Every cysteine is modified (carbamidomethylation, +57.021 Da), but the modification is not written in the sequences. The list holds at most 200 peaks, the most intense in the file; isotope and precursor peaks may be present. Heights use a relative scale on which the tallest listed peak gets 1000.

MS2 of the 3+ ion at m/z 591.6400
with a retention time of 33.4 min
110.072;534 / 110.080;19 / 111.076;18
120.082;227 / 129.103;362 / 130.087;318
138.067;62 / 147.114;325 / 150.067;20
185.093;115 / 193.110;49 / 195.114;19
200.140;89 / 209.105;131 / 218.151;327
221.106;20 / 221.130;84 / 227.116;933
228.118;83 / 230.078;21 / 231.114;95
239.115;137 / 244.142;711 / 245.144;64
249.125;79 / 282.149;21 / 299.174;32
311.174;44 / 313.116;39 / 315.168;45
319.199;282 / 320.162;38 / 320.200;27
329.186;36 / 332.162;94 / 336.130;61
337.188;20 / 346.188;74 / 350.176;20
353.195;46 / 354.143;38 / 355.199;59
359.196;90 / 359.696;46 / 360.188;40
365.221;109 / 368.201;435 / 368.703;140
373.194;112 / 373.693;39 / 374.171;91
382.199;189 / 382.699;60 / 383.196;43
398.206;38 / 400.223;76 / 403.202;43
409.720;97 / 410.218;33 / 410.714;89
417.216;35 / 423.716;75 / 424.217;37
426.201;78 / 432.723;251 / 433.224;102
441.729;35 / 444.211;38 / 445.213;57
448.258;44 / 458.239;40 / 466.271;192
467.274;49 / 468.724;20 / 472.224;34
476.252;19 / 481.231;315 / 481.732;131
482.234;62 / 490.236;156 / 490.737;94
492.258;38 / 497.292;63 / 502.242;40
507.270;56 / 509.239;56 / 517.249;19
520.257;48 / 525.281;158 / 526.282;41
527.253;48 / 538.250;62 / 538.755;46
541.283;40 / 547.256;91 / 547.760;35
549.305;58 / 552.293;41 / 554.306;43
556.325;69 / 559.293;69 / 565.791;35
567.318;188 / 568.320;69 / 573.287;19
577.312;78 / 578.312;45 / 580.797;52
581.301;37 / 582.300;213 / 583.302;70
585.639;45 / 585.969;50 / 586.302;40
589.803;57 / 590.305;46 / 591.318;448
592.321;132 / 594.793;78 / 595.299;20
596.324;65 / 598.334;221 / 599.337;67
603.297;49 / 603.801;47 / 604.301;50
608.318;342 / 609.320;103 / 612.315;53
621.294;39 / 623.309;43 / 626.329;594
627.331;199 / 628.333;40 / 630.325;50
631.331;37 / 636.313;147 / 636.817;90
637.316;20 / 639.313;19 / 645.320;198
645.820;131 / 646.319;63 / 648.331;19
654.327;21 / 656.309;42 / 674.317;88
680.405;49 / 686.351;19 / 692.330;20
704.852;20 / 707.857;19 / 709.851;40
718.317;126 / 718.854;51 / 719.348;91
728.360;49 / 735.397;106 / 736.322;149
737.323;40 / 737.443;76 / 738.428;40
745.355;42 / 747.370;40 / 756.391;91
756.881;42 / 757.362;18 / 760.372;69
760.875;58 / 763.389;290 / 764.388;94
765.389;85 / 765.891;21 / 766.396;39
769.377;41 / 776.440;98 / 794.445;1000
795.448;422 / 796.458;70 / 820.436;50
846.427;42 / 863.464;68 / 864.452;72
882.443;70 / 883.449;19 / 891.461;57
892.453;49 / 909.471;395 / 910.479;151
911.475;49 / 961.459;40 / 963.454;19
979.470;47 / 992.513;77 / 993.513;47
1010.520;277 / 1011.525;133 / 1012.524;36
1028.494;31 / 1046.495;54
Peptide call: SRPPSTHTN[+0.9840]GGLTFTAK (almost certain)
Chemical formula: C76H121N23O26
Calculated mass: 1771.8853 Da
Precursor mass error: +7.2 ppm
Matched intensity: 69%
Protein's organism: Homo sapiens
Measured neutral mass: 1771.898 Da
Residues the ladder does not order: S1-R2, P3-S5
Annotation: 147.11 y(1) +K, 218.15 y(2) +A, 319.20 y(3) +T, 466.27 y(4) +F, 567.32 y(5) +T, 680.41 y(6) +L, 794.45 y(8) +GG, 909.47 y(9) +N[+0.9840], 1010.52 y(10) +T, 244.14 b(2) +SR, 525.28 b(5) +PPS, 626.33 b(6) +T, 763.39 b(7) +H, 382.20 b(7)^2+, 432.72 b(8)^2+ +T, 979.47 b(9) +N[+0.9840], 490.24 b(9)^2+, 547.26 b(11)^2+ +GG, 654.33 b(13)^2+ +LT, 129.10 y(1)-H2O, 130.09 y(1)-NH3, 200.14 y(2)-H2O, 448.26 y(4)-H2O, 549.31 y(5)-H2O, 776.44 y(8)-H2O, 891.46 y(9)-H2O, 892.45 y(9)-NH3, 992.51 y(10)-H2O, 707.86 y(14)-H2O^2+, 756.88 y(15)-NH3^2+, 227.12 b(2)-NH3, 507.27 b(5)-H2O, 608.32 b(6)-H2O, 373.19 b(7)-H2O^2+, 846.43 b(8)-H2O, 423.72 b(8)-H2O^2+, 961.46 b(9)-H2O, 481.23 b(9)-H2O^2+, 538.25 b(11)-H2O^2+, 594.79 b(12)-H2O^2+, 645.32 b(13)-H2O^2+, 718.85 b(14)-H2O^2+, 719.35 b(14)-NH3^2+, 769.38 b(15)-H2O^2+, 598.33 a(6), 735.40 a(7), 585.64 parent-H2O^3+, 185.09 internal PS, 195.11 internal PP, 221.11 internal TH-H2O, 221.13 internal TF-CO, 230.08 internal N[+0.9840]GG, 231.11 internal TF-H2O, 239.12 internal TH, 249.13 internal TF, 320.16 internal FTA, 329.19 internal GGLT, 332.16 internal TFT-H2O, 336.13 internal HTN[+0.9840]-H2O, 350.18 internal TFT, 354.14 internal HTN[+0.9840], 383.20 internal PPST, 520.26 internal PPSTH, 110.07 Imm-H, 120.08 Imm-F, 111.08 Imm-H isotope, 228.12 b(2)-NH3 isotope, 245.14 b(2) isotope, 320.20 y(3) isotope, 373.69 b(7)-H2O^2+ isotope, 382.70 b(7)^2+ isotope, 424.22 b(8)-H2O^2+ isotope, 433.22 b(8)^2+ isotope, 467.27 y(4) isotope, 481.73 b(9)-H2O^2+ isotope, 482.23 b(9)-H2O^2+ 2nd isotope, 490.74 b(9)^2+ isotope, 526.28 b(5) isotope, 538.76 b(11)-H2O^2+ isotope, 547.76 b(11)^2+ isotope, 568.32 y(5) isotope, 585.97 parent-H2O^3+ isotope, 586.30 parent-H2O^3+ 2nd isotope, 595.30 b(12)-H2O^2+ isotope, 599.34 a(6) isotope, 609.32 b(6)-H2O isotope, 627.33 b(6) isotope, 628.33 b(6) 2nd isotope, 645.82 b(13)-H2O^2+ isotope, 646.32 b(13)-H2O^2+ 2nd isotope, 764.39 b(7) isotope, 765.39 b(7) 2nd isotope, 766.40 b(7) 3rd isotope, 795.45 y(8) isotope, 796.46 y(8) 2nd isotope, 910.48 y(9) isotope, 911.48 y(9) 2nd isotope, 993.51 y(10)-H2O isotope, 1011.53 y(10) isotope, 1012.52 y(10) 2nd isotope

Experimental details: The sample is from Homo sapiens. Digest: trypsin. Which fragmentation method? HCD.